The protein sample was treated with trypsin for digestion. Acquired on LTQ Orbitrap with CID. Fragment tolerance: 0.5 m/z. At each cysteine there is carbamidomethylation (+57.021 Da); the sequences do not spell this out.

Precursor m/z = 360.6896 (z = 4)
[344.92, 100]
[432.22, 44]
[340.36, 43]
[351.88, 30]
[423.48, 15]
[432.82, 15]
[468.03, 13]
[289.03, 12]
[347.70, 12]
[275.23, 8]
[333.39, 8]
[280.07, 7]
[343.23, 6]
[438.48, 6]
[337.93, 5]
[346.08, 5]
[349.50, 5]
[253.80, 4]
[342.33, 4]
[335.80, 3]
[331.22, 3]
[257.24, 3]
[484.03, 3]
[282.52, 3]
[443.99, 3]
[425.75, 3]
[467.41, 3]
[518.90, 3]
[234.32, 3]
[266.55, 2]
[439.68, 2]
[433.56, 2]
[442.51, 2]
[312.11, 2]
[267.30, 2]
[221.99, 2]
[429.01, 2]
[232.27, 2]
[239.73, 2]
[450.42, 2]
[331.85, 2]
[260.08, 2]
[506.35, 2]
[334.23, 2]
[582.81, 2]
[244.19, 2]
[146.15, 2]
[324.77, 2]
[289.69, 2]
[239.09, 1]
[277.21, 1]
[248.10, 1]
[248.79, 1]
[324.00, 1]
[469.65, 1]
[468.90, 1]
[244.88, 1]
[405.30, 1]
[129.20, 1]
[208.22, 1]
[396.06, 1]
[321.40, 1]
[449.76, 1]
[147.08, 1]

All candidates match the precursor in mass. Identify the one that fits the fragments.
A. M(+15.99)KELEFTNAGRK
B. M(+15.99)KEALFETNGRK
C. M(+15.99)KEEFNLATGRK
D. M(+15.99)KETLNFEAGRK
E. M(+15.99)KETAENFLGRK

M(+15.99)KETAENFLGRK, option E. Matched b and y ions: 7 for A, 9 for B, 8 for C, 9 for D and 11 for E.

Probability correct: 0.90
Annotation: 343.23 y3-17, 344.92 b6-18^2, 423.48 y7-18^2, 432.22 y7^2 or b11^3, 468.03 y8^2